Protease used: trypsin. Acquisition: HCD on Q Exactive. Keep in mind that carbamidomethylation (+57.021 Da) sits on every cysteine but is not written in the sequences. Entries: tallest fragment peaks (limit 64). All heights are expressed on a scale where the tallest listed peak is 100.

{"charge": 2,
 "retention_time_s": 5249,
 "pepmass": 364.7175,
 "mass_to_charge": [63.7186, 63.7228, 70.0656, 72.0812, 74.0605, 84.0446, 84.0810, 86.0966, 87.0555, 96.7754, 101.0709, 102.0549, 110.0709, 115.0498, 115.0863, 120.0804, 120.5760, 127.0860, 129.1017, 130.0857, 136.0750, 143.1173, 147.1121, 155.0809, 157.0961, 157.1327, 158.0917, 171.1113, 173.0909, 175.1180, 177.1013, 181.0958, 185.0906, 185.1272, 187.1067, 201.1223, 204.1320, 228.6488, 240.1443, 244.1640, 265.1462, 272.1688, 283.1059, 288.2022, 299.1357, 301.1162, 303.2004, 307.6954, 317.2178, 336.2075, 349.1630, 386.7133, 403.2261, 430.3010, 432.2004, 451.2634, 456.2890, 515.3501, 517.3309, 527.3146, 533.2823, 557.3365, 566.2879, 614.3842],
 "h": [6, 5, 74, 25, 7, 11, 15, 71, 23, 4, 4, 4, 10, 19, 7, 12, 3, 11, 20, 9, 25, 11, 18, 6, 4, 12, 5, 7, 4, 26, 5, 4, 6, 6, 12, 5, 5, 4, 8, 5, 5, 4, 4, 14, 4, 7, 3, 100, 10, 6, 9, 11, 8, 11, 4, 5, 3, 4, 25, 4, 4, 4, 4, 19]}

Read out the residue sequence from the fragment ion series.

From precursor m/z 364.7175 and charge 2+, the neutral mass comes to 727.420 Da.

y ladder, read from the C-terminal end, beginning with water plus a proton (19.018):
y1 147.1121: +128.0943 = K
y3 317.2178: +170.1057 = a gap that fits A + V, or G + L/I (order open)
y4 430.3010: +113.0832 = L/I
y5 517.3309: +87.0299 = S
y6 614.3842: +97.0533 = P
Step from the final y ion to the whole peptide (MH+): 114.04 = maybe N, or G + G

b series, read from the N-terminus, starting from a proton (1.007):
b ion 115.0498: +114.0425 = maybe N, or G + G
b ion 299.1357: +184.0859 = a gap that fits P + S (order open)

Together the steps give [114.0425 Da]PSL[170.1057 Da]K, with each open stretch written as its mass. Mass does not tell L from I, so L stands for either.

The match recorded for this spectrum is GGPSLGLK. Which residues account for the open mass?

114.0425 Da is GG, whose residues add up to 114.043.
170.1057 Da is GL, whose residues add up to 170.106.
The whole peptide comes to 727.423 Da, against 727.420 measured.

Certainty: 99%
Interpreted peaks: 147.1121 (y1) | 317.2178 (y3) | 430.3010 (y4) | 517.3309 (y5) | 614.3842 (y6) | 307.6954 (y6++) | 336.2075 (y7++) | 115.0498 (b2) | 299.1357 (b4) | 129.1017 (y1-H2O) | 130.0857 (y1-NH3) | 87.0555 (a2) | 127.0860 (internal-GP-CO) | 143.1173 (internal-LG-CO) | 155.0809 (internal-GP) | 157.0961 (internal-PS-CO) | 171.1113 (internal-LG) | 185.0906 (internal-PS) | 201.1223 (internal-SL) | 70.0656 (immonium P) | 84.0810 (immonium K-NH3) | 86.0966 (immonium L/I)